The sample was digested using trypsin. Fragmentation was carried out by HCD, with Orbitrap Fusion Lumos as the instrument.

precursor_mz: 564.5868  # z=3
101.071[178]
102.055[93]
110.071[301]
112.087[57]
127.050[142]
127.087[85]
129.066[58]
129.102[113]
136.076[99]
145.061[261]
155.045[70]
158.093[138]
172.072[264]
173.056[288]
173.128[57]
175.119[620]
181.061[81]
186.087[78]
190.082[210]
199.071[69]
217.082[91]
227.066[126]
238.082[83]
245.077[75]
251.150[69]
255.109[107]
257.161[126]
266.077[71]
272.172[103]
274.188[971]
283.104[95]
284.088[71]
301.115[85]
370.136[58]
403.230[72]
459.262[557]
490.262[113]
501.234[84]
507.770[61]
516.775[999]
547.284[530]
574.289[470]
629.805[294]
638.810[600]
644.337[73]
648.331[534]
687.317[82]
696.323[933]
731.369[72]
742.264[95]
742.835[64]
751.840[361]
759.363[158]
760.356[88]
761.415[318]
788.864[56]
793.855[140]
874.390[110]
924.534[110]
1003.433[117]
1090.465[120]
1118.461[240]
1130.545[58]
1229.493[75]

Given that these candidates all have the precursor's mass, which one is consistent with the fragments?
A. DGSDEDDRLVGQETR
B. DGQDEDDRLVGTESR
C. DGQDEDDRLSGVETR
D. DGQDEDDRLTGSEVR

D

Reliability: secure
Peak assignments:
- y1 +R, 175.119
- y2 +V, 274.188
- y3 +E, 403.230
- y4 +S, 490.262
- y5 +G, 547.284
- y6 +T, 648.331
- y7 +L, 761.415
- y8++ +R, 459.262
- y9++ +D, 516.775
- y10++ +D, 574.289
- y11++ +E, 638.810
- y12++ +D, 696.323
- y13++ +Q, 760.356
- y14++ +G, 788.864
- b2 +DG, 173.056
- b3 +Q, 301.115
- y1-NH3, 158.093
- y2-NH3, 257.161
- y9-H2O++, 507.770
- y10-NH3, 1130.545
- y11-H2O++, 629.805
- y12-H2O++, 687.317
- y13-NH3++, 751.840
- b2-H2O, 155.045
- b3-H2O, 283.104
- b3-NH3, 284.088
- a2, 145.061
- GQ internal, 186.087
- SE-H2O internal, 199.071
- SE internal, 217.082
- DE-H2O internal, 227.066
- DE internal, 245.077
- imm(Q), 101.071
- imm(E), 102.055
- imm(R-NH3), 112.087